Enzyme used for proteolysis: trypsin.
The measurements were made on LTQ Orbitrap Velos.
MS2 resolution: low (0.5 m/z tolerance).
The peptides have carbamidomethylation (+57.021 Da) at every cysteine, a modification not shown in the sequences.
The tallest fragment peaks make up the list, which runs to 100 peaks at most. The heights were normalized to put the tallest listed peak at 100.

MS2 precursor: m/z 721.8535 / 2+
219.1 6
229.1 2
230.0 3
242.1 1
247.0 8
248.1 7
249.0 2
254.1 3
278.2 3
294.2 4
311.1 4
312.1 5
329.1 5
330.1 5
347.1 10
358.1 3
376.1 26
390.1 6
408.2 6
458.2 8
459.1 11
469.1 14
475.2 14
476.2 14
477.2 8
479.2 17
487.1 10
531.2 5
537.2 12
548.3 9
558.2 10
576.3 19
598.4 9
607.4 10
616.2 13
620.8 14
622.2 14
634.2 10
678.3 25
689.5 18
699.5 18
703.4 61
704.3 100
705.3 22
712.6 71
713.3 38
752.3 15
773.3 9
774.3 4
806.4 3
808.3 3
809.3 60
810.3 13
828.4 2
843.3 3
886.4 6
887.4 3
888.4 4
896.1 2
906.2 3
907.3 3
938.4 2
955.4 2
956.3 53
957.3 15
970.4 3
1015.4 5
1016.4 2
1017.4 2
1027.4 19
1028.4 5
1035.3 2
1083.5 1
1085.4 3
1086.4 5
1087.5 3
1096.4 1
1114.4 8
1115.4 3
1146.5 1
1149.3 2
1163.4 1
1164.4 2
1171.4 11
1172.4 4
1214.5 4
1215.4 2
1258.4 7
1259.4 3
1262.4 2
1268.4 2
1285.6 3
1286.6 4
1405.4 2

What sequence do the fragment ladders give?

Precursor m/z = 721.8535, charge = 2+, neutral mass = 1441.692 Da.

y ions, from the C-terminus, starting at water plus a proton (19.018):
y2 294.2: +275.2 = possibly C(+57.02) + D, or F + K/Q, or K/Q + M(+15.99) (order not shown)
y3 408.2: +114.0 = N
y4 537.2: +129.0 = E
y6 752.3: +215.1 = possibly K/Q + S, or N + T (order not shown)
y7 809.3: +57.0 = G
y8 956.3: +147.0 = F
y9 1027.4: +71.1 = A
y10 1114.4: +87.0 = S
y11 1171.4: +57.0 = G
y12 1258.4: +87.0 = S
The last y ion falls 184.3 short of MH+, which corresponds to possibly A + L/I, or P + S (order not shown)

b series read N-terminus first; origin at a proton (1.007):
b(n) 329.1: +328.1 = a stretch that the mass alone does not identify
b(n) 487.1: +158.0 = possibly A + S, or G + T (order not shown)
b(n) 634.2: +147.1 = F
b(n) 906.2: +272.0 = a stretch that the mass alone does not identify
b(n) 1035.3: +129.1 = E
b(n) 1149.3: +114.0 = N
b(n) 1262.4: +113.1 = L/I
From the last b ion up to MH+ less water: 162.3 = a stretch that the mass alone does not identify

So far the sequence reads {184.3}SGSAFG{215.1}ENL{162.3}, with masses in place of the unread parts. L = Leu or Ile.

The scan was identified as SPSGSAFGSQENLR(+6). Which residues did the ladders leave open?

SP accounts for the 184.3 gap (calc. 184.085).
SQ accounts for the 215.1 gap (calc. 215.091).
R(+6) accounts for the 162.3 gap (calc. 162.121).
Peptide mass: 1441.689 Da (calculated).

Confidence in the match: 0.99
Peak identities: {"254.1": "b3-H2O", "294.2": "y2", "311.1": "b4-H2O", "329.1": "b4", "390.1": "y3-H2O", "408.2": "y3", "459.1": "a6", "469.1": "b6-H2O", "487.1": "b6", "537.2": "y4", "558.2": "y10++", "616.2": "b7-H2O", "620.8": "y12-H2O++", "634.2": "b7", "678.3": "y13++", "712.6": "precursor-H2O++", "752.3": "y6", "809.3": "y7", "810.3": "y7 iso1", "888.4": "b10-H2O", "906.2": "b10", "938.4": "y8-H2O", "956.3": "y8", "957.3": "y8 iso1", "1027.4": "y9", "1028.4": "y9 iso1", "1035.3": "b11", "1114.4": "y10", "1115.4": "y10 iso1", "1149.3": "b12", "1171.4": "y11", "1172.4": "y11 iso1", "1258.4": "y12", "1259.4": "y12 iso1", "1262.4": "b13"}